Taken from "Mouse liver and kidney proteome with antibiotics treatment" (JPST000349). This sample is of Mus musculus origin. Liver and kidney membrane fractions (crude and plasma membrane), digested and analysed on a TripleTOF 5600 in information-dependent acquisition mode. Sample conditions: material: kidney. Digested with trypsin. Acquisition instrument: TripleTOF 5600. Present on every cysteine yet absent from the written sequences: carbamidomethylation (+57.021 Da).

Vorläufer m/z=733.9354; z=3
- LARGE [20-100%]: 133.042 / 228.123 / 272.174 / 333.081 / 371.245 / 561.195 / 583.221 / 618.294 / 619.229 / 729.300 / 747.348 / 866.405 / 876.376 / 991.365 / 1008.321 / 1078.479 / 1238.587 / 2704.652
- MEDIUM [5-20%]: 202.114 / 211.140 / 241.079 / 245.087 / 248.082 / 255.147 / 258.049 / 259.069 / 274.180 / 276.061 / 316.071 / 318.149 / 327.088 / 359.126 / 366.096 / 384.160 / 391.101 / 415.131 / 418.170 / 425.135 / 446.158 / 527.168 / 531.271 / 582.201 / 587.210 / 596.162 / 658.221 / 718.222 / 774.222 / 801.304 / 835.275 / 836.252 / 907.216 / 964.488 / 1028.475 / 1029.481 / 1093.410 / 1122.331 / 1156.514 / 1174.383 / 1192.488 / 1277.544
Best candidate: CDGIDDCGDNSDEESCVPR
Probability correct: 99%
Error: +2.6 ppm | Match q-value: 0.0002 | Protein: Low-density lipoprotein receptor-related protein 2 (Lrp2, A2ARV4) | Taxon: Mus musculus | Precursor neutral mass: 2198.784 Da
Assignments:
| m/z | ion |
|---|---|
| 133.04 | a(1) |
| 255.15 | y(2)-17 |
| 272.17 | y(2) |
| 276.06 | b(2) |
| 333.08 | b(3) |
| 371.25 | y(3) |
| 531.27 | y(4) |
| 561.20 | b(5) |
| 618.29 | y(5) |
| 658.22 | b(6)-18 |
| 747.35 | y(6) |
| 836.25 | b(7) |
| 876.38 | y(7) |
| 1008.32 | b(9) |
| 1122.33 | b(10) |
| 1192.49 | y(10) |